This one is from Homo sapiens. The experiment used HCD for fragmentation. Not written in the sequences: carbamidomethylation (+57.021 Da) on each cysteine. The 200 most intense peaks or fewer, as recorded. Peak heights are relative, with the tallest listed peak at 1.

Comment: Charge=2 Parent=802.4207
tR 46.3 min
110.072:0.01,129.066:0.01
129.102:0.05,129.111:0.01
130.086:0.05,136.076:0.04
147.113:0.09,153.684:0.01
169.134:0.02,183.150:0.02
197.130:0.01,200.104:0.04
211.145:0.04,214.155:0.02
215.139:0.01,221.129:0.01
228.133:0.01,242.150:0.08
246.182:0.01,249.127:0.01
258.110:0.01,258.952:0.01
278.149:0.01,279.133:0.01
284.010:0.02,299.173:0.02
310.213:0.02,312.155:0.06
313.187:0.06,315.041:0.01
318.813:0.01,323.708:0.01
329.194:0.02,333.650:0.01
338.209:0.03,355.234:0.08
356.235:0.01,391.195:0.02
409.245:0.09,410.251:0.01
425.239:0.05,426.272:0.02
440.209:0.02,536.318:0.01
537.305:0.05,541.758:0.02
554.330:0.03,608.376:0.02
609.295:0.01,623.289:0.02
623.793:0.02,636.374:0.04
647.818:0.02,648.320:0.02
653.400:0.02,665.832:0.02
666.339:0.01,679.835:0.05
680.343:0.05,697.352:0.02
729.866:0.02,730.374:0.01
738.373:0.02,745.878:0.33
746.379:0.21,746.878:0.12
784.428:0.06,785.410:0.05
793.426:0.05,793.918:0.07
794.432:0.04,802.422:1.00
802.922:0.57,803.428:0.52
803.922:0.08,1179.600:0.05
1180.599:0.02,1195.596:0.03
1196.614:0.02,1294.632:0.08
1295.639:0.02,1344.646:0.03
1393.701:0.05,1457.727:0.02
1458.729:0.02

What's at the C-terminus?
The residue is lysine (K).

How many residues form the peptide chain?
13 residues in total.

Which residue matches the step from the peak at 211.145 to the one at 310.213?
The difference is 99.068, which corresponds to valine (V), residue mass 99.068.

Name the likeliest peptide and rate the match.
IPVDQEELRDYVK (secure)

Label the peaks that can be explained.
802.422: precursor++
802.922: precursor++ 13C
803.428: precursor++ 13C2
745.878: y12++
746.379: y12++ 13C
746.878: y12++ 13C2
409.245: y3
147.113: y1
803.922: precursor++ 13C3
1294.632: y10
312.155: internal-PVD
680.343: b11++ 13C
425.239: b4
1179.600: y9
129.102: y1-H2O
130.086: y1-NH3
1393.701: y11
679.835: b11++
136.076: Imm-Y
211.145: b2
1195.596: b10
169.134: internal-PV-CO
1458.729: b12 13C
1180.599: y9 13C
1295.639: y10 13C
1457.727: b12
647.818: y10++
648.320: y10++ 13C
183.150: a2
310.213: b3
697.352: y11++
246.182: y2
258.110: internal-QE
410.251: y3 13C
197.130: internal-PV

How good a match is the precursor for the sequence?
The mass error is +0.9 ppm, as the calculated m/z is 802.4199.